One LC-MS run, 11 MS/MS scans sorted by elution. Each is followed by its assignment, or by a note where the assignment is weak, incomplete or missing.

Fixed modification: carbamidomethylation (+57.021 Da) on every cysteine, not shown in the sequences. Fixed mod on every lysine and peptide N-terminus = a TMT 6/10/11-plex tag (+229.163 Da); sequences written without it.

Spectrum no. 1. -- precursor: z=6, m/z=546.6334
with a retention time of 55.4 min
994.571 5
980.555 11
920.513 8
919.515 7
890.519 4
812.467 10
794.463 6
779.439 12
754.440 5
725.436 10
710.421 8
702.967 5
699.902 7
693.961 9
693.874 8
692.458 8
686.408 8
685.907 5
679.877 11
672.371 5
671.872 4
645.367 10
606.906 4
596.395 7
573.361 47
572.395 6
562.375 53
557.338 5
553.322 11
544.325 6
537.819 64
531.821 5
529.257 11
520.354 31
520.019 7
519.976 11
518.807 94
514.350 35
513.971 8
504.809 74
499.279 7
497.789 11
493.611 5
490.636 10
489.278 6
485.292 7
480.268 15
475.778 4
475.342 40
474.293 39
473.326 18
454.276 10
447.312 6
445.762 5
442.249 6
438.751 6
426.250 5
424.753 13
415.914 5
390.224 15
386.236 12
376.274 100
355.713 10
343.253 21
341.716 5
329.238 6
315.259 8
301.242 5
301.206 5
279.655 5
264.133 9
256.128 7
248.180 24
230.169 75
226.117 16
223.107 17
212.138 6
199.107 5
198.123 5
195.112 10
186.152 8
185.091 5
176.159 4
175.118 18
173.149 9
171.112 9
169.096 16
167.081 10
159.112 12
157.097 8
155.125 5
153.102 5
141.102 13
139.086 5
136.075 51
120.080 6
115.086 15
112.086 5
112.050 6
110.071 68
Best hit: AATAARPPAPPPAPQPPS[Phospho]PTPSPPRPTLAR picked at isotope +1 (75%) or AATAARPPAPPPAPQPPSPT[Phospho]PSPPRPTLAR picked at isotope +1 (10%)
Species: Homo sapiens
Annotated peaks (best match): imm R-17 = 112.086; y(1) = 175.118; intact tag = 230.169; b(1) = 301.206; b(6)^2 = 386.236; b(7)-17^2 = 426.250; y(8)-17^2 = 445.762; y(8)^2 = 454.276; y(9)-17^2 = 489.278; y(9)^2 = 497.789; b(9)^2 = 518.807; b(4) = 544.325; y(5) = 557.338; y(12)^2 = 645.367; y(13)-98^2 = 679.877; b(13)^2 = 699.902; b(6)-17 = 754.440; y(8)-17 = 890.519; y(9) = 994.571

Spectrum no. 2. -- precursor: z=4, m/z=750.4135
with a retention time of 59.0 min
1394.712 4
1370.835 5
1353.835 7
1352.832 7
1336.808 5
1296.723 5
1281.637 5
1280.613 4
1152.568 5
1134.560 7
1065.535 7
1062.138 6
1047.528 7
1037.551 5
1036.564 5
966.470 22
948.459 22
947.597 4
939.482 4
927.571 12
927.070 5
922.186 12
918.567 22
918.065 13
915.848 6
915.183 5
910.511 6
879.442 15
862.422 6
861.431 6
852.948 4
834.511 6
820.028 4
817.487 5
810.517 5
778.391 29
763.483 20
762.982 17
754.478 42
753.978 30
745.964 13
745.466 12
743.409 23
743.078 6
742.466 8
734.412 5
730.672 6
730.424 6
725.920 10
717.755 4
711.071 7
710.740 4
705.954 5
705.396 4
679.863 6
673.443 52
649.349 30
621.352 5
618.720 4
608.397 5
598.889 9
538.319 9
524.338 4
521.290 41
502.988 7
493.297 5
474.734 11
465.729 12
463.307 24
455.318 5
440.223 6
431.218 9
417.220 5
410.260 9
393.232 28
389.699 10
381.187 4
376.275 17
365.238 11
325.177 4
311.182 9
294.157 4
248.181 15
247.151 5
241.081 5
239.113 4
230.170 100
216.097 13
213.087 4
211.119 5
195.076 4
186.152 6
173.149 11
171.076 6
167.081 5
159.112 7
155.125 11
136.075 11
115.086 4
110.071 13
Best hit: YQQETSVSQLPGRPKS[Phospho]PLSK picked at isotope +1 (98%)
PTMs: phosphorylation on S16; Molecular formula: C121[13C]12H221N31[15N]3O41P; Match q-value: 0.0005; Species: Homo sapiens; Stretches of unproven order: Q9-S16, P17-L18
Annotated peaks: imm Y = 136.075; intact tag = 230.170; int(PGR) = 311.182; a(1) = 365.238; y(1) = 376.275; b(1) = 393.232; y(2) = 463.307; a(2) = 493.297; b(2) = 521.290; y(7)-98^2 = 598.889; a(3) = 621.352; b(3) = 649.349; y(4) = 673.443; y(5)-98 = 742.466; y(10)-98^2 = 753.978; y(10)-98^2+i = 754.478; b(4) = 778.391; y(11)-98^2 = 810.517; b(5)-18 = 861.431; b(5) = 879.442; y(13)-98^2 = 918.065; y(13)-98^2+i = 918.567; b(6)-18 = 948.459; b(6) = 966.470; b(7)-18 = 1047.528; b(7) = 1065.535; b(8)-18 = 1134.560; b(8) = 1152.568

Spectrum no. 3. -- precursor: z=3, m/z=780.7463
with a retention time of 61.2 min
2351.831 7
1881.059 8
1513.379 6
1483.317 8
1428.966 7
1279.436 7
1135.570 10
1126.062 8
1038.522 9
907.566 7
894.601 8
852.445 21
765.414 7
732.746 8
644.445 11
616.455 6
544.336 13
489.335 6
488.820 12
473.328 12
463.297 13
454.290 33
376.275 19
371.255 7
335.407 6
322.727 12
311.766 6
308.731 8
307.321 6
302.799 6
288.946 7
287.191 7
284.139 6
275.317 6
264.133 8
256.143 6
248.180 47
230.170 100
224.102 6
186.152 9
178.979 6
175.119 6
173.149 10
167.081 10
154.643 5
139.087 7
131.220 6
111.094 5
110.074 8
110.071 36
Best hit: GKPPS[Phospho]PTPWSGSNMK picked at isotope +2 (75%) or GKPPSPT[Phospho]PWSGSNMK picked at isotope +2 (25%)
Species: Homo sapiens
Annotated peaks (best match): intact tag = 230.170; b(1) = 287.191; b(2)^2 = 322.727; b(3)^2 = 371.255; y(1) = 376.275; b(5)-98^2 = 454.290; a(2) = 616.455; b(2) = 644.445; y(5) = 765.414; y(6) = 852.445; b(5)-98 = 907.566; y(7) = 1038.522; y(8) = 1135.570

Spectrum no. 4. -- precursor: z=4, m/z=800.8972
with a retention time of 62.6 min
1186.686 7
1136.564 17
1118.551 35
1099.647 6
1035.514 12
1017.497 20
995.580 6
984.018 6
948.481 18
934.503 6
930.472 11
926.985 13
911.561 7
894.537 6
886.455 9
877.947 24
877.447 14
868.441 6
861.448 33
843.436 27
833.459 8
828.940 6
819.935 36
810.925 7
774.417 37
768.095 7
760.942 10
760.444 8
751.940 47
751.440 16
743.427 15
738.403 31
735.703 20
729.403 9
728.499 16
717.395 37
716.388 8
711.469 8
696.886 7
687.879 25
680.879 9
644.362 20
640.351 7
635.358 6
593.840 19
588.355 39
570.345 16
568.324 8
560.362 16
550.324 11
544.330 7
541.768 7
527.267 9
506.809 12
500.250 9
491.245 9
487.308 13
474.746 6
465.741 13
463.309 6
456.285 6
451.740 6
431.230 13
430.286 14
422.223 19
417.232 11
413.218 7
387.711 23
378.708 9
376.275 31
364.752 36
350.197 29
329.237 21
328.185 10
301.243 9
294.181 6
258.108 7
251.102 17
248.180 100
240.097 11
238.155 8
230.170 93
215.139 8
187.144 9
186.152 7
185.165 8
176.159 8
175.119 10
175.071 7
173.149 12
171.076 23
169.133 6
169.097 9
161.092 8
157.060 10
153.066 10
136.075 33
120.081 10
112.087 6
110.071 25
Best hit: VTGTEGSSSTLVDYTSTSSTGGS[Phospho]PVRK picked at isotope +1 (98%)
PTMs: phosphorylation on S23; Molecular formula: C125[13C]8H222N33[15N]2O53P; Species: Homo sapiens; Stretches of unproven order: L11-S23, P24-R26
Annotated peaks: imm R-17 = 112.087; imm Y = 136.075; int(SS-18) = 157.060; int(SS) = 175.071; int(TL-28) = 187.144; int(TL) = 215.139; intact tag = 230.170; a(1) = 301.243; int(LVD) = 328.185; b(1) = 329.237; y(4)^2 = 364.752; y(1) = 376.275; b(2) = 430.286; y(7)-98^2 = 456.285; b(3) = 487.308; y(8)-98^2 = 506.809; y(9)-98^2 = 550.324; a(4) = 560.362; b(4)-18 = 570.345; b(4) = 588.355; y(10)-98^2 = 593.840; y(11)-98^2 = 644.362; y(12)-98^2 = 687.879; y(4)-17 = 711.469; b(5) = 717.395; y(4) = 728.499; y(13)-98^2 = 738.403; b(6) = 774.417; y(14)-98^2 = 819.935; a(7) = 833.459; b(7)-18 = 843.436; b(7) = 861.448; y(15)-98^2 = 877.447; y(15)-98^2+i = 877.947; y(7)-98 = 911.561; y(16)-98^2 = 926.985; b(8)-18 = 930.472; y(6)-18 = 934.503; b(8) = 948.481; b(9)-18 = 1017.497; b(9) = 1035.514; y(9)-98 = 1099.647; b(10)-18 = 1118.551; b(10) = 1136.564

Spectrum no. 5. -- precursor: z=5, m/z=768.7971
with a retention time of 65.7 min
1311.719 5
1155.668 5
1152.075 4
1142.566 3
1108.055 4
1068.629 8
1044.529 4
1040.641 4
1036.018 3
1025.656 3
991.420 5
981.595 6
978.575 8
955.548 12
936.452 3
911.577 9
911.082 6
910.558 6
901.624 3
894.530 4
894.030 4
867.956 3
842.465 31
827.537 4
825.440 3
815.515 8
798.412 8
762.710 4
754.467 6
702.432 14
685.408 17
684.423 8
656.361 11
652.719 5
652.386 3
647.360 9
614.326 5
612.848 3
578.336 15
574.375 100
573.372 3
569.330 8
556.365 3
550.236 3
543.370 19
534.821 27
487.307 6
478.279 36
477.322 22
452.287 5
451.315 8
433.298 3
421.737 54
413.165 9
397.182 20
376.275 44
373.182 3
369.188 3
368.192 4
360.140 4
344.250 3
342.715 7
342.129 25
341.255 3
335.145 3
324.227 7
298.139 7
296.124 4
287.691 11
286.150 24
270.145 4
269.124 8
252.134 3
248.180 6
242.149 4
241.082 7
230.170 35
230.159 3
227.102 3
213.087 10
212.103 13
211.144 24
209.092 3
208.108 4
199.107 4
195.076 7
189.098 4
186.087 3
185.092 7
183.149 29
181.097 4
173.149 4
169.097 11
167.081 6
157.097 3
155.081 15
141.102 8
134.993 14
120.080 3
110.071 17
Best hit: RGAAAADLLSSS[Phospho]PESQHGGTQSPGGGQPLLQPTK picked at isotope +1 (40%) or RGAAAADLLSS[Phospho]SPESQHGGTQSPGGGQPLLQPTK picked at isotope +1 (30%) or RGAAAADLLSSSPESQHGGTQS[Phospho]PGGGQPLLQPTK picked at isotope +1 (10%)
Annotated peaks (best match): imm H = 110.071; int(PG) = 155.081; int(SP-28) = 157.097; int(SP-18) = 167.081; int(PT-18) = 181.097; int(PL-28) = 183.149; int(SP) = 185.092; int(GQ) = 186.087; int(PT) = 199.107; int(PE-18) = 209.092; int(PL) = 211.144; int(PGG) = 212.103; int(PE) = 227.102; y(2)-18^2 = 230.159; intact tag = 230.170; int(LQ) = 242.149; int(PGGG) = 269.124; y(3)^2 = 287.691; int(PLL) = 324.227; y(4)-18^2 = 342.715; y(1) = 376.275; int(PGGGQ) = 397.182; b(7)^2 = 421.737; int(QPLL) = 452.287; y(2) = 477.322; b(8)^2 = 478.279; b(9)^2 = 534.821; y(3)-18 = 556.365; b(10)-18^2 = 569.330; y(3) = 574.375; b(10)^2 = 578.336; b(11)-18^2 = 612.848; b(12)-98^2 = 656.361; y(4)-18 = 684.423; y(4)-17 = 685.408; y(4) = 702.432; y(5) = 815.515; b(7)-17 = 825.440; b(7) = 842.465; y(6)-17 = 911.577; b(8) = 955.548; y(7) = 1025.656; a(9) = 1040.641; b(9) = 1068.629; b(10) = 1155.668; b(12)-98 = 1311.719

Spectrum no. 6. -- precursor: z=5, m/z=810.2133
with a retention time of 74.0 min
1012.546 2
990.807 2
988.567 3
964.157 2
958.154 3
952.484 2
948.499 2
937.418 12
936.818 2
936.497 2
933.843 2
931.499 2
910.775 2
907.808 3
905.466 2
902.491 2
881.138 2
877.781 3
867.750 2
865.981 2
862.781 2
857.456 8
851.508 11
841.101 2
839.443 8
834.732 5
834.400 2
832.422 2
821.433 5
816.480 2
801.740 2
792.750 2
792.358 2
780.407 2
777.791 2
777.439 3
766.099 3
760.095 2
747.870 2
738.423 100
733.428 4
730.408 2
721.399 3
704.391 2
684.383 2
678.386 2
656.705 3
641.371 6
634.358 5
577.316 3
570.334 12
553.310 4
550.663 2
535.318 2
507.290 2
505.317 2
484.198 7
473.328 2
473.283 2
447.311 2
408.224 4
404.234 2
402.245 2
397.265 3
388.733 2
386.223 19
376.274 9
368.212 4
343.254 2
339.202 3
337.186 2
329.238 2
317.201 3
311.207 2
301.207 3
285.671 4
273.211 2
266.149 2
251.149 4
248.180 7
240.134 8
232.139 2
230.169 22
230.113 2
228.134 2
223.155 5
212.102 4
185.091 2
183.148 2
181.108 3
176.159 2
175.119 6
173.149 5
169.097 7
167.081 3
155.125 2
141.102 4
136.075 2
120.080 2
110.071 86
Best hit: SS[Phospho]PQLDPLRKS[Phospho]PTM[Oxidation]EQAVQTASAHLPAPAAVGR picked at isotope +1 (50%) or SS[Phospho]PQLDPLRKSPTM[Oxidation]EQAVQTAS[Phospho]AHLPAPAAVGR picked at isotope +1 (20%) or SS[Phospho]PQLDPLRKSPTM[Oxidation]EQAVQT[Phospho]ASAHLPAPAAVGR picked at isotope +1 (10%) or SS[Phospho]PQLDPLRKSPT[Phospho]M[Oxidation]EQAVQTASAHLPAPAAVGR picked at isotope +1 (10%)
Species: Homo sapiens
Annotated peaks (best match): imm H = 110.071; int(PA-28) = 141.102; int(PA) = 169.097; y(1) = 175.119; int(QT-18) = 212.102; int(HL-28) = 223.155; int(VQ) = 228.134; int(QT) = 230.113; intact tag = 230.169; y(2) = 232.139; int(APA) = 240.134; int(HL) = 251.149; int(PAP) = 266.149; y(6)^2 = 285.671; b(1) = 317.201; int(PAPA) = 337.186; int(PQL) = 339.202; b(2)-98 = 386.223; y(4) = 402.245; int(PAPAA) = 408.224; y(5) = 473.283; b(2) = 484.198; int(PAPAAV) = 507.290; y(6)-17 = 553.310; y(6) = 570.334; y(7) = 641.371; y(8)-17 = 721.399; y(8) = 738.423; b(17)^3 = 834.400; b(17)^3+i = 834.732; b(6)-98 = 839.443; y(9) = 851.508; b(7)-98 = 936.497; b(6) = 937.418; y(10) = 988.567

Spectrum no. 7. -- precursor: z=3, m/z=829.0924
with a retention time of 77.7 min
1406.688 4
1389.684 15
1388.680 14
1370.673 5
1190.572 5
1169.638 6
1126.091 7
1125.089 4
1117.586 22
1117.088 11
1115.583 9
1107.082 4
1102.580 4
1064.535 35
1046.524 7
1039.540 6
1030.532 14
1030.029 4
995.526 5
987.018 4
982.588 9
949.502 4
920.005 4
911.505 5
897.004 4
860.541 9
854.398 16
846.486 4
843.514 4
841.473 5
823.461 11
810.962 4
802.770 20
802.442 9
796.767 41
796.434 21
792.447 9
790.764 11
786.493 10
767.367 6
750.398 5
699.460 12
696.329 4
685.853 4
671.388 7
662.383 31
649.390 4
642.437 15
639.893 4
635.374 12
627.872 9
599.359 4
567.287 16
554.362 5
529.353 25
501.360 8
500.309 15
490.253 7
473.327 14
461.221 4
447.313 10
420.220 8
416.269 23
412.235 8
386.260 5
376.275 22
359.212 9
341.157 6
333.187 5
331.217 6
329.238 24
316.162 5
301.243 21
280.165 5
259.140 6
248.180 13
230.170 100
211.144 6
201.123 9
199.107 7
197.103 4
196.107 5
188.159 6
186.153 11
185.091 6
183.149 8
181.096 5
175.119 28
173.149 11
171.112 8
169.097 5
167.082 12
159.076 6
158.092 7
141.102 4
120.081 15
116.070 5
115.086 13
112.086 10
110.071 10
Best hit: VSLLGSGRPTGS[Phospho]PLSAEFSGTR (99%)
PTMs: phosphorylation on S12; Molecular formula: C101[13C]4H175N29[15N]O37P; Error: -0.9 ppm; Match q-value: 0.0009; Species: Homo sapiens; Stretches of unproven order: P9-T10, P13-L14, G20-T21
Annotated peaks: imm R-17 = 112.086; imm F = 120.081; y(1)-17 = 158.092; y(1) = 175.119; intact tag = 230.170; y(2)-17 = 259.140; a(1) = 301.243; y(3)-17 = 316.162; b(1) = 329.238; y(3) = 333.187; b(2) = 416.269; y(4) = 420.220; b(8)^2 = 500.309; a(3) = 501.360; b(3) = 529.353; y(5) = 567.287; b(10)^2 = 599.359; b(11)^2 = 627.872; b(4) = 642.437; b(12)-98^2 = 662.383; y(6) = 696.329; b(5) = 699.460; y(7) = 767.367; b(6) = 786.493; parent-98^3 = 796.434; parent-98^3+i = 796.767; b(15)-98^2 = 810.962; b(7) = 843.514; b(16)-98^2 = 846.486; y(8) = 854.398; b(8)-17 = 982.588; y(21)-98^2 = 1030.029; y(10)-18 = 1046.524; y(10) = 1064.535; b(21)-98^2 = 1107.082; y(12)-98 = 1190.572; y(14)-98 = 1388.680; y(14)-98+i = 1389.684

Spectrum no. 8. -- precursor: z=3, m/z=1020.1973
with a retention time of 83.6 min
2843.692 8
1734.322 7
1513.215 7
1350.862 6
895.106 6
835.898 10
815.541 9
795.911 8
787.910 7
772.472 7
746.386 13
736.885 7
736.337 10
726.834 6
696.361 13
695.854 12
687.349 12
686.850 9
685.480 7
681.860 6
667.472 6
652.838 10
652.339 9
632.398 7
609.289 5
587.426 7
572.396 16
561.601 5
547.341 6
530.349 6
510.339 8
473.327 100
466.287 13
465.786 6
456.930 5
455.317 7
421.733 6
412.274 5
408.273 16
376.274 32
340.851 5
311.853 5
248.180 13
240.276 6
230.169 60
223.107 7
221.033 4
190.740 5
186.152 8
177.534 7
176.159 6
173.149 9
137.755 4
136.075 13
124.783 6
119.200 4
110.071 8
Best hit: KLDDS[Phospho]CSGSVTYSYSALIVPK picked at isotope +1 (50%) or KLDDSCS[Phospho]GSVTYSYSALIVPK picked at isotope +1 (45%) or KLDDSCSGS[Phospho]VTYSYSALIVPK picked at isotope +1 (5%)
Species: Homo sapiens
Annotated peaks (best match): imm Y = 136.075; intact tag = 230.169; y(1) = 376.274; b(3)^2 = 408.273; y(2)-18 = 455.317; b(4)^2 = 465.786; b(4)^2+i = 466.287; y(2) = 473.327; y(3) = 572.396; b(1) = 587.426; b(8)-98^2 = 652.339; b(8)-98^2+i = 652.838; y(4)-18 = 667.472; y(4) = 685.480; b(9)-98^2 = 695.854; b(9)-98^2+i = 696.361; b(9)-17^2 = 736.337; b(11)-98^2 = 795.911; b(3) = 815.541; b(11)-18^2 = 835.898

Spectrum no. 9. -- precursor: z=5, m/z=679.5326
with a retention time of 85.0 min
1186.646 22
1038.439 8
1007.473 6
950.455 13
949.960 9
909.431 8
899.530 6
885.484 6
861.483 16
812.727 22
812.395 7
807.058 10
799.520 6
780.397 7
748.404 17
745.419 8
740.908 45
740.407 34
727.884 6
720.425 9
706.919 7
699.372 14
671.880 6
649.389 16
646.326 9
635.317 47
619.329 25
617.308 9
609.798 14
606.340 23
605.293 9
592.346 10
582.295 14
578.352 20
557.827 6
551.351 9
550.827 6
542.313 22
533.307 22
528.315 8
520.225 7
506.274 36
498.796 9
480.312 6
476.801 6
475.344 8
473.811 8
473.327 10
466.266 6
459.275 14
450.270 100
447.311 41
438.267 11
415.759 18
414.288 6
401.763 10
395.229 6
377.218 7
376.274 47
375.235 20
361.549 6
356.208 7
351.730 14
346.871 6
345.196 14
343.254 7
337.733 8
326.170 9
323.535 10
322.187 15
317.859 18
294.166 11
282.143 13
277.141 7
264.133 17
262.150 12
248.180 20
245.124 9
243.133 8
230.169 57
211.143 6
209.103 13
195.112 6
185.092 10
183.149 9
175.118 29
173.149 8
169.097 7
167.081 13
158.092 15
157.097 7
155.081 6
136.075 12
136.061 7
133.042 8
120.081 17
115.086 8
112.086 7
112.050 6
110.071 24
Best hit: DKQSPS[Phospho]QAN[Deamidated]GCSDHRPIDILEMLSR (85%)
PTMs: phosphorylation on S6 and deamidation on N9; Molecular formula: C132[13C]8H232N39[15N]2O50PS2; Error: +0.2 ppm; Species: Homo sapiens; Stretches of unproven order: P5-A8, G10-D13, P16-D18
Annotated peaks: imm H = 110.071; imm R-17 = 112.086; imm C(cam) = 133.042; int(SP-28) = 157.097; y(1)-17 = 158.092; int(SP-18) = 167.081; y(1) = 175.118; int(PI-28) = 183.149; int(SP) = 185.092; int(PI) = 211.143; intact tag = 230.169; int(LE) = 243.133; y(2)-17 = 245.124; y(2) = 262.150; int(HR) = 294.166; int(PID) = 326.170; b(1) = 345.196; b(2)^2 = 351.730; y(3) = 375.235; b(3)^2 = 415.759; b(4)-18^2 = 450.270; b(4)^2 = 459.275; b(5)-18^2 = 498.796; y(4) = 506.274; b(6)-98^2 = 542.313; b(6)-18^2 = 582.295; b(7)-98^2 = 606.340; y(5)-18 = 617.308; y(5) = 635.317; b(7)-18^2 = 646.326; y(11)^2 = 671.880; b(9)-98^2 = 699.372; b(10)-98^2 = 727.884; y(12)^2 = 740.407; y(12)^2+i = 740.908; y(6) = 748.404; y(7) = 861.483; b(4)-18 = 899.530; y(16)^2 = 949.960; y(16)^2+i = 950.455; y(17)^2 = 1007.473; y(10) = 1186.646

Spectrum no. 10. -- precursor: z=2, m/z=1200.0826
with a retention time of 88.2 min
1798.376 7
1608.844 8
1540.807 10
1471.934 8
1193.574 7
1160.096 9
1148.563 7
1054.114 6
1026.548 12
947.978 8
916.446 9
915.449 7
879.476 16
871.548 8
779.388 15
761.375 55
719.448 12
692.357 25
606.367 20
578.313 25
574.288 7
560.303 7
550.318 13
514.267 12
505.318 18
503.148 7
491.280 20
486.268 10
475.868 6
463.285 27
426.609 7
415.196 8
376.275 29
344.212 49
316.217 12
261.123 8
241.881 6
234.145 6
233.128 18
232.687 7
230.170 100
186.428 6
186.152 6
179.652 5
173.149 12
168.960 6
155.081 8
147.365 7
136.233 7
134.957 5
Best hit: NFSNS[Phospho]PGPYVFCITEK picked at isotope +1 (80%) or NFSNSPGPY[Phospho]VFCITEK picked at isotope +1 (15%)
Species: Homo sapiens
Annotated peaks (best match): int(PG) = 155.081; intact tag = 230.170; int(PY-28) = 233.128; int(PY) = 261.123; a(1) = 316.217; b(1) = 344.212; y(1) = 376.275; int(PGPY) = 415.196; a(2) = 463.285; b(2) = 491.280; y(2) = 505.318; int(PGPYV) = 514.267; a(3) = 550.318; b(3)-18 = 560.303; b(3) = 578.313; y(3) = 606.367; b(4) = 692.357; y(4) = 719.448; b(5)-98 = 761.375; y(5) = 879.476; b(7)-98 = 915.449; b(7)-98+i = 916.446; y(6) = 1026.548

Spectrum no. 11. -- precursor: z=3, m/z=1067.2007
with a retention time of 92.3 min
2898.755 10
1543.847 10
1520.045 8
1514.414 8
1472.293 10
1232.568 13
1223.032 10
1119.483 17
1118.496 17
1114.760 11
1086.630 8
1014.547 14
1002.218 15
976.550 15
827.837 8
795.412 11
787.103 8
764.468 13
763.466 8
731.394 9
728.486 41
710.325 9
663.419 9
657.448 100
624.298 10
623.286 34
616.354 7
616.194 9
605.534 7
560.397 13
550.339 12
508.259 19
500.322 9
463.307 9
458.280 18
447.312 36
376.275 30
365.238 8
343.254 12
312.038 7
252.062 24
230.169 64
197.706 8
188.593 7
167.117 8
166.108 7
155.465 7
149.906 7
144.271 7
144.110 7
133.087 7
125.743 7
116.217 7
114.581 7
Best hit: IDY[Phospho]QGRPSGGFVISGVLS[Phospho]PDTISSK picked at isotope +1 (35%) or IDYQGRPSGGFVIS[Phospho]GVLS[Phospho]PDTISSK picked at isotope +1 (30%) or IDYQGRPS[Phospho]GGFVISGVLS[Phospho]PDTISSK picked at isotope +1 (10%) or IDY[Phospho]QGRPSGGFVIS[Phospho]GVLSPDTISSK picked at isotope +1 (5%)
Species: Homo sapiens
Annotated peaks (best match): intact tag = 230.169; b(1) = 343.254; y(1) = 376.275; b(2) = 458.280; y(2) = 463.307; y(3) = 550.339; y(4) = 663.419; y(5) = 764.468; y(7) = 976.550

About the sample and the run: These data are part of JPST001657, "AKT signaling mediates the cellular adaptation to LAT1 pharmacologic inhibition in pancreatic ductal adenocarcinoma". Organism of origin: Homo sapiens. Protein cleavage by trypsin. The mass spectrometer used for acquisition was Q Exactive.